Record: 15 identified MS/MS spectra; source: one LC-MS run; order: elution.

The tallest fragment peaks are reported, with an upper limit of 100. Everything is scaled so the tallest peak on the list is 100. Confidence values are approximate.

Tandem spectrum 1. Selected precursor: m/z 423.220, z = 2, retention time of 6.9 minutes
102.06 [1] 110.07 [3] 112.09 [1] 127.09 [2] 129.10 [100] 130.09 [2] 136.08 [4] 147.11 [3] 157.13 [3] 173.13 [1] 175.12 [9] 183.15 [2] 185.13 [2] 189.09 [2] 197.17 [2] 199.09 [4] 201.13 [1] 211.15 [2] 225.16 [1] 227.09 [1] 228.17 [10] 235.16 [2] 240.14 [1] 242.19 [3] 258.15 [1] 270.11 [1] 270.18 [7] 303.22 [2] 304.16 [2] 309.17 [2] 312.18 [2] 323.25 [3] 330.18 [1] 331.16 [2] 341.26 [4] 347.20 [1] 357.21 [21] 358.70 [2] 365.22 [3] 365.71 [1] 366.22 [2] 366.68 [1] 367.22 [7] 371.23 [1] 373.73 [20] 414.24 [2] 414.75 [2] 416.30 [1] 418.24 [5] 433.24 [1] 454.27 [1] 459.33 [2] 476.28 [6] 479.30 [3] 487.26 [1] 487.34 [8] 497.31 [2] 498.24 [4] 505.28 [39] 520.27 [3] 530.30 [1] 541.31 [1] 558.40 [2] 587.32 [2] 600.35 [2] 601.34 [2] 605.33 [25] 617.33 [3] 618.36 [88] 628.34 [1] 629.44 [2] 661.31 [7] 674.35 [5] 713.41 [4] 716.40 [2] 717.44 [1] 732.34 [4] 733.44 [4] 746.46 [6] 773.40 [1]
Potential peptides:
1. LAYGEHR (confidence 0.90)
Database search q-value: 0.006 | Source protein: Ribonuclease J (rnj, A0A4P6HYH5) | Residues the ladder does not order: G4-E5
Ion assignments: 175.12 = y1; 661.31 = y5; 498.24 = y4; 136.08 = imm Y; 732.34 = y6; 110.07 = imm H; 157.13 = a2; 331.16 = y5++; 185.13 = b2; 312.18 = y2; 102.06 = imm E; 330.18 = b3-H2O; 366.68 = y6++; 112.09 = imm R-NH3
Likely interfering peptide: AKTPVVGPSNTAK/3 at m/z 423.91, with 147.11 = y1; 433.24 = y4; 497.31 = b5; 520.27 = y5; 617.33 = y6; 674.35 = y7

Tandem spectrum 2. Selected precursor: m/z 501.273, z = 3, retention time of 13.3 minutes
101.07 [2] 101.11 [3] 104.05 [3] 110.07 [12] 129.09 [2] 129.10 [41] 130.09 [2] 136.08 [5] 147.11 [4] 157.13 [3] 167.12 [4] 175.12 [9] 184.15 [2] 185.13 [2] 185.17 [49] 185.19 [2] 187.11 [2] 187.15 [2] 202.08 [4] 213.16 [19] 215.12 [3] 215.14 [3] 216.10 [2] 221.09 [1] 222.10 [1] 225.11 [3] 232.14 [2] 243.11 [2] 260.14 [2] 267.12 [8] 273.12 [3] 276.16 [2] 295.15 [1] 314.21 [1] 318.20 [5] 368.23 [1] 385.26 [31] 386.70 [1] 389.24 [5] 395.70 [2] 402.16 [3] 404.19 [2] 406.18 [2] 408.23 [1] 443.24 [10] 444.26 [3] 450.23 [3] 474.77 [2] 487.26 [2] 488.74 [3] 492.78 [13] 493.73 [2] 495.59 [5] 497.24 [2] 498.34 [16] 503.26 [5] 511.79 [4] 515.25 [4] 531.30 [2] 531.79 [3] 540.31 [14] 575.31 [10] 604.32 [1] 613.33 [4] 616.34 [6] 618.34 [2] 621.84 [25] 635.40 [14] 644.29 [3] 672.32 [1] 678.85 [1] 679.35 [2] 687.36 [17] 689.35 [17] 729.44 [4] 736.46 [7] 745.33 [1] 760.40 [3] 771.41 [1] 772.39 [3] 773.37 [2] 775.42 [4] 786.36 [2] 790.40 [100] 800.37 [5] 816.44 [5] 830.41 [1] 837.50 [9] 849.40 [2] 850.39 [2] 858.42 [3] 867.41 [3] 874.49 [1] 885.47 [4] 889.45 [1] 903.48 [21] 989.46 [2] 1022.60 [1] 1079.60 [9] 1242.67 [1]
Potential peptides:
1. KMYGGQTTHLPLR (confidence 0.99)
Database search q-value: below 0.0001 | Source protein: Protein translocase subunit SecY (secY, A0A4P6HMH9) | Residues the ladder does not order: G5-Q6, P11-L12
Ion assignments: 385.26 = y3; 621.84 = y11++; 687.36 = y12++; 498.34 = y4; 635.40 = y5; 540.31 = y10++; 110.07 = imm H; 175.12 = y1; 1079.60 = y10; 837.50 = y7; 736.46 = y6; 495.59 = precursor-NH3+++; 136.08 = imm Y; 318.20 = y5++; 511.79 = y9++; 613.33 = y11-NH3++; 104.05 = imm M; 867.41 = b8; 101.11 = a1; 531.79 = y10-NH3++; 849.40 = b8-H2O; 260.14 = b2; 101.07 = imm Q; 243.11 = int(GGQ); 531.30 = y10-H2O++; 493.73 = b9-H2O++; 474.77 = y8-NH3++; 850.39 = b8-NH3; 406.18 = b3-NH3; 1242.67 = y11; 368.23 = y3-NH3; 678.85 = y12-NH3++
Likely interfering peptide: VLTNADLEK/2 at m/z 501.78, with 147.11 = y1; 213.16 = b2; 276.16 = y2; 314.21 = b3; 389.24 = y3; 575.31 = y5; 689.35 = y6; 790.40 = y7; 903.48 = y8

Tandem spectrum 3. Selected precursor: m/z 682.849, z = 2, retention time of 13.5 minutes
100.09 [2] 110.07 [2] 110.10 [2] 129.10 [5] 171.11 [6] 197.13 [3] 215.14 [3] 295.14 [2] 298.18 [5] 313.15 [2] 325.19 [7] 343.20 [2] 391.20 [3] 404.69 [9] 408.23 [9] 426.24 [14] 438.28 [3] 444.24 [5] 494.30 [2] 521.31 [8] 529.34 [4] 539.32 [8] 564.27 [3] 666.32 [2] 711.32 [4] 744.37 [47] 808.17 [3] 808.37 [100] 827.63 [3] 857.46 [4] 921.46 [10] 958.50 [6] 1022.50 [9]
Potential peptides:
1. LGATTIPM[+15.9949]SGGSTR (confidence 0.90)
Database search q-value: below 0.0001 | Source protein: Phenylacetate-coenzyme A ligase (C3Y92_11740, A0A4P6HLJ0) | Residues the ladder does not order: L1-G2, A3-T4, S9-R14
Ion assignments: 808.37 = y8; 744.37 = y8-CH4SO; 426.24 = b5-H2O; 921.46 = y9; 1022.50 = y10; 404.69 = y8++; 539.32 = b6-H2O; 325.19 = b4-H2O; 958.50 = y10-CH4SO; 171.11 = b2; 444.24 = b5; 857.46 = y9-CH4SO; 711.32 = y7; 564.27 = y6; 343.20 = b4

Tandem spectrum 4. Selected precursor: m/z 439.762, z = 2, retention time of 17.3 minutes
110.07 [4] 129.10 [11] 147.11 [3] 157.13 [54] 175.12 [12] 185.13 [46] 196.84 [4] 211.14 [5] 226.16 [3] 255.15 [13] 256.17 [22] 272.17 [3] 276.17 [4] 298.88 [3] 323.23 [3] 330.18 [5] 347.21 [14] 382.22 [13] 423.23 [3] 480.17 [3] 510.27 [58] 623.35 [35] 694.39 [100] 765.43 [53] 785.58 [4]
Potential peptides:
1. LAALYATR (confidence 0.99)
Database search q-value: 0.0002 | Residues the ladder does not order: none
Ion assignments: 694.39 = y6; 510.27 = y4; 157.13 = a2; 765.43 = y7; 185.13 = b2; 623.35 = y5; 256.17 = b3; 347.21 = y3; 175.12 = y1; 330.18 = y3-NH3; 276.17 = y2

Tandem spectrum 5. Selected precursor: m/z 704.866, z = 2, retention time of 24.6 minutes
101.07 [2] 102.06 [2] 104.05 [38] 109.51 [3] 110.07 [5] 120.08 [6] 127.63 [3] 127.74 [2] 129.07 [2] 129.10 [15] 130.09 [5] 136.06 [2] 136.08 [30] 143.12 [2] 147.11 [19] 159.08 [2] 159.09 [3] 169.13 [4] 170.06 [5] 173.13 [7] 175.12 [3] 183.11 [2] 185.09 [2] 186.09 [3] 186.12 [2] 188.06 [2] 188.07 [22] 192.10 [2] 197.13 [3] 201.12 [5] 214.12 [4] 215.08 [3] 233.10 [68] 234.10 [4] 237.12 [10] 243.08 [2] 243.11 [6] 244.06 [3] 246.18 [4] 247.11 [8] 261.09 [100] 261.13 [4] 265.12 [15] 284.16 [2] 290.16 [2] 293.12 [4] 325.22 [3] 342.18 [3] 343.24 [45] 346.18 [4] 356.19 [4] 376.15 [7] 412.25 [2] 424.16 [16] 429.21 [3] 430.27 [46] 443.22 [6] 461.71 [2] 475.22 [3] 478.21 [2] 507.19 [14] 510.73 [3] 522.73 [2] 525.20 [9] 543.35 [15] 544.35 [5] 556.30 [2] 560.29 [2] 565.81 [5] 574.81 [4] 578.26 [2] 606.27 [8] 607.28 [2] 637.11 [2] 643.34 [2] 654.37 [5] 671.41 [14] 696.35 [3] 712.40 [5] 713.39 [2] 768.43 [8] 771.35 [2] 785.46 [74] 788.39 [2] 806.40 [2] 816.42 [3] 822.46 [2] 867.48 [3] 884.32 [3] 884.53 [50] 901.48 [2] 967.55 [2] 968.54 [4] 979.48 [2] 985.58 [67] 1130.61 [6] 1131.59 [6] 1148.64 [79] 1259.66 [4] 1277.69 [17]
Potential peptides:
1. MEYTVNQLSPVK (confidence 0.99)
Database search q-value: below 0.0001 | Source protein: Trigger factor (tig, A0A4P6HLQ3) | Residues the ladder does not order: none
Ion assignments: 261.09 = b2; 1148.64 = y10; 785.46 = y7; 233.10 = a2; 985.58 = y9; 884.53 = y8; 430.27 = y4; 343.24 = y3; 104.05 = imm M; 136.08 = imm Y; 147.11 = y1; 1277.69 = y11; 424.16 = b3; 543.35 = y5; 129.10 = y1-H2O; 265.12 = int(YT); 507.19 = b4-H2O; 671.41 = y6; 237.12 = int(YT-CO); 525.20 = b4; 247.11 = int(YT-H2O); 768.43 = y7-NH3; 173.13 = int(TV-CO); 243.11 = int(NQ); 130.09 = y1-NH3; 201.12 = int(TV); 246.18 = y2; 968.54 = y9-NH3; 214.12 = int(VN); 293.12 = int(EY); 169.13 = int(PV-CO); 696.35 = precursor-NH3++; 197.13 = int(PV); 342.18 = int(VNQ); 325.22 = y3-H2O; 102.06 = imm E; 284.16 = int(SPV); 412.25 = y4-H2O; 185.09 = int(SP); 243.08 = b2-H2O; 183.11 = int(TV-H2O); 101.07 = imm Q

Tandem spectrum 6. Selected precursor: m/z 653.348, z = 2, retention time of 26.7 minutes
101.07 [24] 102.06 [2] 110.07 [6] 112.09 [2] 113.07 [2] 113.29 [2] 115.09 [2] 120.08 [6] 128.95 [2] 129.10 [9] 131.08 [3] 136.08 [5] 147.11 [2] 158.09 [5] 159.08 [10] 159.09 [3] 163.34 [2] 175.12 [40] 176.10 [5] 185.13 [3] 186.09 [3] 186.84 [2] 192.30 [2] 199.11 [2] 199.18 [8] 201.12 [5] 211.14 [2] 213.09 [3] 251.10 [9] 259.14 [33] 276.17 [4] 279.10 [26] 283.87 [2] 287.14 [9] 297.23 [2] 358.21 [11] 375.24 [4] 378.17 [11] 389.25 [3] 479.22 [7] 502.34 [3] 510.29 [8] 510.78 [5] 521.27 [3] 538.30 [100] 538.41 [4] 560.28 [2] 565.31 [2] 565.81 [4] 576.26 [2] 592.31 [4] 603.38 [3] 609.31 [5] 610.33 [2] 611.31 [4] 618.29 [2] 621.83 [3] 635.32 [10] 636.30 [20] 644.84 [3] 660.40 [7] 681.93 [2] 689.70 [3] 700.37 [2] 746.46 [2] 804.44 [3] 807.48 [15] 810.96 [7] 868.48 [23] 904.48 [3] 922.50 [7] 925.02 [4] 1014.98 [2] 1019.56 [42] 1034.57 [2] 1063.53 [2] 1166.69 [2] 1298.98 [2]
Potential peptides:
1. TGQPDFGTITIR (confidence 0.98)
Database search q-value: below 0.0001 | Source protein: NADPH-dependent 7-cyano-7-deazaguanine reductase (queF, A0A4P6HJR3) | Residues the ladder does not order: T1-G2, T10-I11
Ion assignments: 1019.56 = y9; 175.12 = y1; 259.14 = a3; 101.07 = imm Q; 807.48 = y7; 159.08 = b2; 287.14 = b3; 510.29 = y9++; 922.50 = y8; 660.40 = y6; 120.08 = imm F; 158.09 = y1-NH3; 565.81 = y10-NH3++; 502.34 = y4; 131.08 = a2; 603.38 = y5; 389.25 = y3; 904.48 = y8-H2O; 644.84 = precursor-NH3++; 565.31 = y10-H2O++; 112.09 = imm R-NH3

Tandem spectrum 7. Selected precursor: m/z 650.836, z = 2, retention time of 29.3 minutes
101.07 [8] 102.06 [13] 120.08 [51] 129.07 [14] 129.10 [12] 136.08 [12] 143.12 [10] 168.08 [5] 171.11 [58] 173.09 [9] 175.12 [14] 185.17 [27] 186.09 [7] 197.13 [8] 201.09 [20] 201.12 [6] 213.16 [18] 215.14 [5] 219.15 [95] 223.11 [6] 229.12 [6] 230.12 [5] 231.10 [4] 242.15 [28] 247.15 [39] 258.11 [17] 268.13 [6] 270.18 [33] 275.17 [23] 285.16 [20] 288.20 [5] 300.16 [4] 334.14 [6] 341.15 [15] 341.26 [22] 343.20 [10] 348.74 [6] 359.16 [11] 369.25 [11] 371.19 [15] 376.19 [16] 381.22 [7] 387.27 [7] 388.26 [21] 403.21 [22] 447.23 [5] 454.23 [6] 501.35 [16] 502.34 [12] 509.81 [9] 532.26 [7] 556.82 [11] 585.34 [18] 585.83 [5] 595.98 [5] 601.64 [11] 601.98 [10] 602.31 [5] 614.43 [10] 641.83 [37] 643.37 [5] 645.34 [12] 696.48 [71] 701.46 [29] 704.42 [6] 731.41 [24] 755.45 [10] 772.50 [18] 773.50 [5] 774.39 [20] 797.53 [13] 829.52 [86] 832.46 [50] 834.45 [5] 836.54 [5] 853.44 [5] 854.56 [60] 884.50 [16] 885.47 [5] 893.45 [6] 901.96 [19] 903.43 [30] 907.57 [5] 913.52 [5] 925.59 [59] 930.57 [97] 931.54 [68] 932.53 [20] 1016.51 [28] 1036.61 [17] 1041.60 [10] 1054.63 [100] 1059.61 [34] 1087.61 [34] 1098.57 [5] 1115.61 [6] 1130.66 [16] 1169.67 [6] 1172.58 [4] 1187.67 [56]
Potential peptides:
1. QGVLEELEPMR (confidence 0.90)
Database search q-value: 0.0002 | Source protein: Lon protease (lon, A0A4P6HRY7) | Residues the ladder does not order: Q1-G2, P9-M10
Ion assignments: 641.83 = precursor-H2O++; 903.43 = y7; 1016.51 = y8; 403.21 = y3; 774.39 = y6; 285.16 = b3; 175.12 = y1; 102.06 = imm E; 645.34 = y5; 101.07 = a1; 186.09 = b2; 381.22 = b4-NH3; 532.26 = y4; 268.13 = b3-NH3; 1098.57 = y9-NH3; 168.08 = b2-H2O
Likely interfering peptide: IGAETGASILLGAK/2 at m/z 650.88, with 171.11 = b2; 242.15 = b3; 275.17 = y3; 371.19 = b4; 388.26 = y4; 501.35 = y5; 614.43 = y6; 701.46 = y7; 829.52 = y9; 930.57 = y10; 1059.61 = y11; 1130.66 = y12; 1187.67 = y13

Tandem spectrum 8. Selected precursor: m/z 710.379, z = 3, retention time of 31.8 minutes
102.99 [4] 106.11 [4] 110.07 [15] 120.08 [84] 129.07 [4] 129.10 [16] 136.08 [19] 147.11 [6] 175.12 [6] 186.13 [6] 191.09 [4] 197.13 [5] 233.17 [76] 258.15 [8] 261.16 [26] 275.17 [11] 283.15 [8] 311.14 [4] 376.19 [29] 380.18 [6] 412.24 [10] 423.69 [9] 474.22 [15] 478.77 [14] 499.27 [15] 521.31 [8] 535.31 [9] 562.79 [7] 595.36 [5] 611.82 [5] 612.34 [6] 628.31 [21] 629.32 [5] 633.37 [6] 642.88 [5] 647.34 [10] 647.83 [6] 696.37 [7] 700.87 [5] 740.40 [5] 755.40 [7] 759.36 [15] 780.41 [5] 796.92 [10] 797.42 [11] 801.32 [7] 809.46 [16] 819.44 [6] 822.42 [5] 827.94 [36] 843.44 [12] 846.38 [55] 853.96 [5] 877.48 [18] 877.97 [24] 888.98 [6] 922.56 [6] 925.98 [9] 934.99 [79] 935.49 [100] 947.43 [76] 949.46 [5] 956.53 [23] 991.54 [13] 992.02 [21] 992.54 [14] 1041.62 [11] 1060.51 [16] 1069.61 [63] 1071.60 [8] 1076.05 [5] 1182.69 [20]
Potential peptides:
1. FLDVPREVLITSMESHQK (confidence 0.99)
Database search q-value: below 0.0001 | Source protein: Glycine--tRNA ligase beta subunit (glyS, A0A4P6HJZ1) | Residues the ladder does not order: P5-V8
Ion assignments: 935.49 = y16++ 13C; 120.08 = imm F; 934.99 = y16++; 233.17 = a2; 947.43 = y8; 1069.61 = b9; 846.38 = y7; 827.94 = y14++; 376.19 = b3; 261.16 = b2; 877.97 = y15++ 13C; 956.53 = b8; 992.02 = b17++; 628.31 = y5; 1182.69 = b10; 877.48 = y15++; 129.10 = y1-H2O; 1060.51 = y9; 759.36 = y6; 474.22 = y8++; 110.07 = imm H; 499.27 = y4; 478.77 = b8++; 991.54 = y17++; 275.17 = y2; 1041.62 = a9; 412.24 = y3; 423.69 = y7++; 925.98 = y16-H2O++; 535.31 = b9++; 258.15 = y2-NH3; 819.44 = y14-NH3++; 633.37 = b11-H2O++; 147.11 = y1; 380.18 = y6++; 197.13 = int(VP)

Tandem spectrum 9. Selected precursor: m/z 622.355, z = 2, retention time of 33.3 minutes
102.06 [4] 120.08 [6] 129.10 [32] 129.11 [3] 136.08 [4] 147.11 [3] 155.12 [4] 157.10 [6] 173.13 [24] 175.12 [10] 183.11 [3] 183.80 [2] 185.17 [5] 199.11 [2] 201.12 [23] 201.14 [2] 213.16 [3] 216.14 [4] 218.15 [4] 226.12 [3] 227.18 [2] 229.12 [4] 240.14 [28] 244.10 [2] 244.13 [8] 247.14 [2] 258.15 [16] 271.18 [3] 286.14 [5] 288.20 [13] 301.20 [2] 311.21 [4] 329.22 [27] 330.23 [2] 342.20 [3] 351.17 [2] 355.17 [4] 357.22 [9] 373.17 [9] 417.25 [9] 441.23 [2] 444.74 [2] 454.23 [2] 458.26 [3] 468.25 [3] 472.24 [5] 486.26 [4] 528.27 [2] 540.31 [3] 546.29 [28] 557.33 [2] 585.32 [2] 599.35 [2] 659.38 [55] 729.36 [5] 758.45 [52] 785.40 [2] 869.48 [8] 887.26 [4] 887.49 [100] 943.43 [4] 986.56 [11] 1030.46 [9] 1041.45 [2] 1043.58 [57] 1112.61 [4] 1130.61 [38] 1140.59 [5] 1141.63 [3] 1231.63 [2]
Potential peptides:
1. LSGVEVLEEIR (confidence 0.99)
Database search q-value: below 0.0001 | Source protein: Response regulator (C3Y92_03295, A0A4P6HYB8) | Residues the ladder does not order: none
Ion assignments: 887.49 = y7; 1043.58 = y9; 659.38 = y5; 758.45 = y6; 1130.61 = y10; 129.10 = int(GV-CO); 546.29 = y4; 240.14 = b3-H2O; 329.22 = a4; 173.13 = a2; 201.12 = b2; 258.15 = b3; 288.20 = y2; 986.56 = y8; 175.12 = y1; 417.25 = y3; 373.17 = int(SGVE); 357.22 = b4; 244.13 = int(SGV); 869.48 = y7-H2O; 157.10 = int(GV); 286.14 = int(GVE); 185.17 = int(VL-CO); 229.12 = int(VE); 1112.61 = y10-H2O; 486.26 = b5; 102.06 = imm E; 183.11 = b2-H2O; 226.12 = int(SGV-H2O); 342.20 = int(EVL); 129.11 = imm R; 213.16 = int(VL); 468.25 = b5-H2O; 458.26 = a5; 271.18 = y2-NH3; 585.32 = b6

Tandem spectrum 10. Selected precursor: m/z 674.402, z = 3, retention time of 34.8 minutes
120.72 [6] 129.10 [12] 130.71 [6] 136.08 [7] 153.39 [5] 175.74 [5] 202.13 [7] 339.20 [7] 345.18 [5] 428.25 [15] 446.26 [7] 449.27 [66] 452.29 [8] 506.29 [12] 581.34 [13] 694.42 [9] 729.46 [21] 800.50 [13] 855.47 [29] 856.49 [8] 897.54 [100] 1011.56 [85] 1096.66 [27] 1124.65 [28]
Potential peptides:
1. AIRQLSADVGIPAGLIELGK (confidence 0.90)
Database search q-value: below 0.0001 | Source protein: L-threonine dehydrogenase (C3Y92_00550, A0A4P6HFU0) | Residues the ladder does not order: A1-D8, V9-G10, G14-I16, E17-K20
Ion assignments: 897.54 = y9; 1011.56 = b10; 449.27 = y9++; 855.47 = b8; 1124.65 = b11; 1096.66 = a11; 729.46 = y7; 428.25 = b8++; 800.50 = y8; 506.29 = b10++; 129.10 = y1-H2O; 452.29 = int(PAGLI); 339.20 = int(GIPA); 446.26 = y4

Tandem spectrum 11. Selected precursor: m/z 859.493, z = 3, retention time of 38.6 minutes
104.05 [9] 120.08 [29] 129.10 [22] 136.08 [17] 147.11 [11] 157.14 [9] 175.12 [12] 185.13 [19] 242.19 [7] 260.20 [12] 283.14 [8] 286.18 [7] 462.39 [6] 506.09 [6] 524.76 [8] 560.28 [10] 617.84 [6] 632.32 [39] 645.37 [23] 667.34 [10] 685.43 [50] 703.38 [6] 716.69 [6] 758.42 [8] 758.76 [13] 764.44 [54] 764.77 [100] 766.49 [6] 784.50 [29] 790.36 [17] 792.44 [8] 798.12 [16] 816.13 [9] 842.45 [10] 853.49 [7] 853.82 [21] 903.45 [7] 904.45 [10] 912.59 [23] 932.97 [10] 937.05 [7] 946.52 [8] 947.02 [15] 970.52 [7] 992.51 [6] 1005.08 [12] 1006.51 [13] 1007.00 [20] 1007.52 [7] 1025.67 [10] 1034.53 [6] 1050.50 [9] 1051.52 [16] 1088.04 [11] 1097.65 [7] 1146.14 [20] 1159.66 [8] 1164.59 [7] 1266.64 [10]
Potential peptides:
1. IATPGQHTVEEVAAFLKVPAASVIK (confidence 0.90)
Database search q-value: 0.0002 | Source protein: Proline--tRNA ligase (proS, A0A4P6HQB2) | Residues the ladder does not order: I1-A2, P4-Q6, H7-E10, E11-A13, A14-F15, P19-V23
Ion assignments: 764.77 = y22+++ 13C; 764.44 = y22+++; 685.43 = y7; 120.08 = imm F; 784.50 = y8; 912.59 = y9; 129.10 = y1-H2O; 853.82 = precursor-NH3+++; 1146.14 = y22++; 185.13 = b2; 798.12 = y23+++; 947.02 = b18++ 13C; 1005.08 = y19++; 260.20 = y2; 147.11 = y1; 667.34 = b13++; 1025.67 = y10; 157.14 = a2; 283.14 = int(PGQ); 946.52 = b18++; 853.49 = precursor-H2O+++; 286.18 = b3; 242.19 = y2-H2O; 1034.53 = b10; 766.49 = y8-H2O
Likely interfering peptide: GLIGYRDEFLTDTKGTGIMNSIFLGYEEHR/4 at m/z 858.93, with 175.12 = y1; 790.36 = y6; 904.45 = b8; 1050.50 = y8; 1051.52 = b9

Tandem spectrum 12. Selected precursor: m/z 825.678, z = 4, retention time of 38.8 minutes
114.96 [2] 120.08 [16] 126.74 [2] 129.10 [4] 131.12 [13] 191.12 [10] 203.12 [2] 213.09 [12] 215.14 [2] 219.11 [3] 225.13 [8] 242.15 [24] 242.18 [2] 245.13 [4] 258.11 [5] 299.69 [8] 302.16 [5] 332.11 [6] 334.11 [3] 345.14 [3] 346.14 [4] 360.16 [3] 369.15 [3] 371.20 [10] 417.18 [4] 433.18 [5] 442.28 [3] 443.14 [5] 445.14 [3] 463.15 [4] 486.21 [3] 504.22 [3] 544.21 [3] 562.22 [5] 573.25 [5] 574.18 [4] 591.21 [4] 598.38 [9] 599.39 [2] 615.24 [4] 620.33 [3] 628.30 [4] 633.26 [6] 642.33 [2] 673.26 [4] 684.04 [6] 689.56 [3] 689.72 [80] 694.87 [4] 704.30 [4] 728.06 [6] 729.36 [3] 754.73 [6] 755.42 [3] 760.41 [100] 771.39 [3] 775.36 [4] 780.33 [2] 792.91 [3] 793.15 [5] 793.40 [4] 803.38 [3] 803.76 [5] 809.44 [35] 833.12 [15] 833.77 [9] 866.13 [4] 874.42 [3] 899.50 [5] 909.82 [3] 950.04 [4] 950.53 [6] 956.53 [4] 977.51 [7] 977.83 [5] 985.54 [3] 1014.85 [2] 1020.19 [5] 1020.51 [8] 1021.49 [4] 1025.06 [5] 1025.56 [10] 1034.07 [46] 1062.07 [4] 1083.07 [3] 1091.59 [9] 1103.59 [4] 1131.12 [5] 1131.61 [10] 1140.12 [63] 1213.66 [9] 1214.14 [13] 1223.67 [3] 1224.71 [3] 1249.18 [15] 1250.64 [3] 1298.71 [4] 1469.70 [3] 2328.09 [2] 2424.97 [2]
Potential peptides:
1. IQESDMVAFPDPATFQLVAWRPSDRPVAR (confidence 0.99)
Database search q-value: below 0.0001 | Source protein: Glutamine synthetase (C3Y92_17390, A0A4P6HRP6) | Residues the ladder does not order: I1-Q2, S4-D5, F15-A19, W20-P22, S23-D24, P26-R29
Ion assignments: 760.41 = y20+++; 689.72 = y18+++; 1140.12 = y20++; 1034.07 = y18++; 809.44 = y21+++; 242.15 = b2; 120.08 = imm F; 833.12 = y22+++; 1249.18 = y22++; 213.09 = int(PD); 191.12 = int(AF-CO); 371.20 = b3; 1025.56 = y18-NH3++; 1131.61 = y20-NH3++; 598.38 = y5; 1091.59 = y19++; 1213.66 = y21++; 299.69 = y5++; 225.13 = b2-NH3; 728.06 = y19+++; 332.11 = int(ESD); 899.50 = y15++; 258.11 = int(QE); 302.16 = int(MVA); 1025.06 = y18-H2O++; 1020.19 = y27+++; 573.25 = b5; 1131.12 = y20-H2O++; 433.18 = int(SDMV); 950.04 = y16++; 1021.49 = b9; 866.13 = y23+++; 463.15 = int(ESDM); 346.14 = int(DMV); 417.18 = int(DMVA); 1298.71 = y23++; 704.30 = b6; 245.13 = int(FP); 1083.07 = y19-NH3++; 360.16 = int(FPD); 909.82 = y24+++; 985.54 = y17++; 219.11 = int(AF); 442.28 = y4; 334.11 = int(SDM); 345.14 = int(QES); 620.33 = y10++; 874.42 = b8; 1469.70 = b26-NH3++; 1250.64 = b22++

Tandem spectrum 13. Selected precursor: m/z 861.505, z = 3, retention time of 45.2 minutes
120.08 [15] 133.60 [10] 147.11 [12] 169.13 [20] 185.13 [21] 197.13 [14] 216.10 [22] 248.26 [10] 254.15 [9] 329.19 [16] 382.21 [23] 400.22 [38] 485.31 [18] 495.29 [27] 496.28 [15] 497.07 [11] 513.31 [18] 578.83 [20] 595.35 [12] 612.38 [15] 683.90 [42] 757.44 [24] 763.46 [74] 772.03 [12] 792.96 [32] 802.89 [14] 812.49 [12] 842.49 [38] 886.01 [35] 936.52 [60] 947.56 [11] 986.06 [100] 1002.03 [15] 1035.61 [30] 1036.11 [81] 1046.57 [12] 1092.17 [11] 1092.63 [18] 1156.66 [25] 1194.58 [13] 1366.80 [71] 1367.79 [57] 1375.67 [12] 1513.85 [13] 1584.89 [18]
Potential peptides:
1. ALNTLVVTSVAFPLPVLRAEAAMAK (confidence 0.99)
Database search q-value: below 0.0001 | Source protein: Heat resistance protein YfdX1 (C3Y92_06055, A0A4P6HIE6) | Residues the ladder does not order: A1-L2, N3-T4, P13-L14, P15-A24
Ion assignments: 986.06 = y19++; 1366.80 = y13; 936.52 = y18++; 683.90 = y13++; 842.49 = y16++; 400.22 = b4; 886.01 = y17++; 792.96 = y15++; 1035.61 = y20++; 495.29 = b5-H2O; 1156.66 = y11; 757.44 = y14++; 382.21 = b4-H2O; 216.10 = int(NT); 185.13 = b2; 578.83 = y11++; 169.13 = int(PV-CO); 513.31 = b5; 485.31 = a5; 1584.89 = y15; 329.19 = int(LNT); 612.38 = b6; 496.28 = b5-NH3; 120.08 = imm F; 197.13 = int(PV); 1513.85 = y14; 595.35 = b6-NH3; 812.49 = b8; 147.11 = y1

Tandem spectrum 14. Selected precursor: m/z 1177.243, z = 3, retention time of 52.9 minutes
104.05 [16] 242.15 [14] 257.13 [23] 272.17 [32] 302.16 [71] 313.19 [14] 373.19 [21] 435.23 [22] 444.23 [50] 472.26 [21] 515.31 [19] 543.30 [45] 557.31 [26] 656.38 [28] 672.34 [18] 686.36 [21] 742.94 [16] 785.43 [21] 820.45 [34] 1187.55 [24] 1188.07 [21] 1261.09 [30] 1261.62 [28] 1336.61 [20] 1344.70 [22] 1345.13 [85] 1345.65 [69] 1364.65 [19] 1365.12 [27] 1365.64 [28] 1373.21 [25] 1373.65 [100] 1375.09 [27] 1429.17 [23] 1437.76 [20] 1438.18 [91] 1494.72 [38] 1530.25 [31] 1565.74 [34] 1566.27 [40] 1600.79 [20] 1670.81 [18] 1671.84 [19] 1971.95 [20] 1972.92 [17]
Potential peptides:
1. VAMVAALEGPAFTMAVNGEAWETTFDKAWYPR (confidence 0.90)
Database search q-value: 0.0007 | Source protein: WD40 repeat domain-containing protein (C3Y92_01870, A0A4P6HH29) | Residues the ladder does not order: V1-M3, V4-A5, L7-E8, G9-E19, A20-D26, K27-W29, P31-R32
Ion assignments: 302.16 = b3; 543.30 = b6; 820.45 = y6; 272.17 = y2; 1429.17 = y25-NH3++; 435.23 = y3; 373.19 = int(GPAF); 472.26 = b5; 785.43 = b8; 515.31 = a6; 1364.65 = y24-NH3++; 1670.81 = y13; 104.05 = imm M; 242.15 = int(VAA)

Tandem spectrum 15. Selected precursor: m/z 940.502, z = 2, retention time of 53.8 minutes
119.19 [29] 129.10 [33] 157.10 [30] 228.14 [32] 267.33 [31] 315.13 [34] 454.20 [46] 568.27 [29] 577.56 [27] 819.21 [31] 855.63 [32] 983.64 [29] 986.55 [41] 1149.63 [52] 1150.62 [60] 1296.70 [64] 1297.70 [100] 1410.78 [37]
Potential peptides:
1. GVAENLFYQAVEVLAEK (confidence 0.90)
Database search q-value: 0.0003 | Source protein: Small ribosomal subunit protein uS7 (rpsG, A0A4P6HMJ3) | Residues the ladder does not order: G1-V2, E4-L6, Y8-K17
Ion assignments: 1297.70 = y11 13C; 1296.70 = y11; 1149.63 = y10; 454.20 = b5-NH3; 315.13 = int(AEN); 129.10 = a2; 228.14 = b3; 157.10 = b2

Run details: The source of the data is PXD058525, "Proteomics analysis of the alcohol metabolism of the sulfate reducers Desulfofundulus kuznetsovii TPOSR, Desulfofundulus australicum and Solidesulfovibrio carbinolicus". Sample conditions: material: cells; genotype: wild type; treatment: electron donor: ethanol; dose: 20 mM; medium: sulfate basal medium with cobalt and vitamin B12; time: mid-exponential phase. Enzyme used for proteolysis: trypsin. Acquisition details: instrument Orbitrap Exploris 480, fragmentation HCD.